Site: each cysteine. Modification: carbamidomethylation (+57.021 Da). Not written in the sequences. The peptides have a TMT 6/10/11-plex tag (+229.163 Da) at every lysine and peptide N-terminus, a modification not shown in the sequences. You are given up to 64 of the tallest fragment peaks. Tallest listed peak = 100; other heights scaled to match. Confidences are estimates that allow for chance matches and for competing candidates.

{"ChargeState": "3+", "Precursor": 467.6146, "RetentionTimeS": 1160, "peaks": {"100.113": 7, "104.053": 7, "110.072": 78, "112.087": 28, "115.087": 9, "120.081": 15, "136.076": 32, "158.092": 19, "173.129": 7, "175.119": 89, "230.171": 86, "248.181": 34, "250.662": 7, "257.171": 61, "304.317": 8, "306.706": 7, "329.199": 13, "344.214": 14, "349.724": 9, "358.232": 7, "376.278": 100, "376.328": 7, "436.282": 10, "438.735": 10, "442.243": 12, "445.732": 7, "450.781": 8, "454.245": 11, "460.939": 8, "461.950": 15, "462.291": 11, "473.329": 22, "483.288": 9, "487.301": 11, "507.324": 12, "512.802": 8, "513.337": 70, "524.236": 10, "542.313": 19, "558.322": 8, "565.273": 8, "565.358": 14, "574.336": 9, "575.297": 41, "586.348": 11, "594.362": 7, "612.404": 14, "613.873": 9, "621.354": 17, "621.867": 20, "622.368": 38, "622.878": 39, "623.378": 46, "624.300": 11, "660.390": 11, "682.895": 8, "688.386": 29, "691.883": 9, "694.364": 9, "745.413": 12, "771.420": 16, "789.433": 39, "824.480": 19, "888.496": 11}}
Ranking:
#1 NSSGLTVHK [high]
Mods: only the fixed ones | Monoisotopic mass: 1399.8189 Da | Explained intensity: 43% | Bonds covered: 6 of 8 | Protein's organism: Rattus norvegicus | Residues the ladder does not order: S2-G4
What each peak is: [(110.072, "immonium H"), (230.171, "tag ion"), (257.171, "y2++"), (306.706, "y3++"), (344.214, "b1+"), (376.278, "y1+"), (513.337, "y2+"), (575.297, "b4+"), (612.404, "y3+"), (660.390, "a5+"), (688.386, "b5+"), (771.420, "b6-H2O+"), (789.433, "b6+"), (888.496, "b7+")]

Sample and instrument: Sample from Rattus norvegicus. Experimental condition: material: adenohypophysis; multiplexed conditions: negative control and GnRH (gonadorelin) treated. The proteins were cleaved with trypsin. Instrument = Q Exactive HF; fragmentation = HCD.